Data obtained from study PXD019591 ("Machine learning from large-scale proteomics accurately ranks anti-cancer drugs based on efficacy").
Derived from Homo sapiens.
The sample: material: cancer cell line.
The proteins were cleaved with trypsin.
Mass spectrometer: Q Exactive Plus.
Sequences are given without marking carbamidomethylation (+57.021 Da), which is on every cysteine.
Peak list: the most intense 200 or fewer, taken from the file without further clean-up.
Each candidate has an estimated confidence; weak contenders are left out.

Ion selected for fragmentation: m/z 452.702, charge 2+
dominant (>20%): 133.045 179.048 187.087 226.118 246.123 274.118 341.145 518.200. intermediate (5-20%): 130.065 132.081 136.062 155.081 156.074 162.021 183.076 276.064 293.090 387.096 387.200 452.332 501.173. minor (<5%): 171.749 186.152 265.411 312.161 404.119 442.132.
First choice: SWLPQNC (prob. 95%)
Theoretical neutral mass: 903.3909 Da | Bonds covered: 4 of 6 | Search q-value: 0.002 | From protein: Bifunctional phosphoribosylaminoimidazole carboxylase/phosphoribosylaminoimidazole succinocarboxamide synthetase (PAICS, P22234) | Position in protein: 179-185 | Protein's organism: Homo sapiens
Fragment matches:
179.048 → y1
293.090 → y2
518.200 → y4
274.118 → b2
387.200 → b3
276.064 → y2-NH3
404.119 → y3-NH3
501.173 → y4-NH3
246.123 → a2
226.118 → internal-PQ